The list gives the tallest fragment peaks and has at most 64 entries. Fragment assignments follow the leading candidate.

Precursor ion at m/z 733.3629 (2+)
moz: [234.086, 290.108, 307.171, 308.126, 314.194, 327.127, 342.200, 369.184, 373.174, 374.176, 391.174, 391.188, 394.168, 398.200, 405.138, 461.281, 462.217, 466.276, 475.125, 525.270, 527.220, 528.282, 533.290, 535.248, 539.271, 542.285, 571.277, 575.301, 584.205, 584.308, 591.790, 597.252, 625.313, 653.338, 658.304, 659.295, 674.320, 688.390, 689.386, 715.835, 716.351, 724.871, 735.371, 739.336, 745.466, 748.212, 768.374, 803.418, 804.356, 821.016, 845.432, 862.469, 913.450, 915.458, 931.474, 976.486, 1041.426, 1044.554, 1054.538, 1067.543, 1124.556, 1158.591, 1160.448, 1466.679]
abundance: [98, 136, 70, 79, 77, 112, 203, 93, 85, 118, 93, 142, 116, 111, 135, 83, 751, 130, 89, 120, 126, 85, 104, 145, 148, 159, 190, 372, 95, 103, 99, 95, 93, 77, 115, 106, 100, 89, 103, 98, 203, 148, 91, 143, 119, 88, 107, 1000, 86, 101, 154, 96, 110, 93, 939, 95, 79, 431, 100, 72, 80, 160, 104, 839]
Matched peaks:
| m/z | ion |
|---|---|
| 391.188 | y3 +EDK |
| 462.217 | y4 +A |
| 575.301 | y5 +L |
| 688.390 | y6 +L |
| 803.418 | y7 +D |
| 931.474 | y8 +Q |
| 1044.554 | y9 +L |
| 1158.591 | y10 +N |
| 308.126 | b3 +GSY |
| 535.248 | b5 +NL |
| 373.174 | y3-H2O |
| 913.450 | y8-H2O |
| 405.138 | b4-NH3 |
| 342.200 | internal DLL |
Peptide call: GSYNLQDLLAEDK 99%
Theoretical neutral mass: 1464.7096 Da; Precursor error: +1.1 ppm; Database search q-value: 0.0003; Protein: Angiotensinogen (Agt, P11859); Position in protein: 379-391; Taxon: Mus musculus; Order not shown by the fragments: G1-Y3, E11-K13

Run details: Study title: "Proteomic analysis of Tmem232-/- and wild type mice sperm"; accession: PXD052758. The sample was sourced from Mus musculus. Experimental condition: material: sperm from caudal epididymis; time: 8 weeks old; multiplexed genotypes: Tmem232 knockout and wild type. Digested with trypsin. What were the spectra measured on? timsTOF Pro. Fragment m/z values are singly charged equivalents where a charge could be assigned, and as recorded otherwise.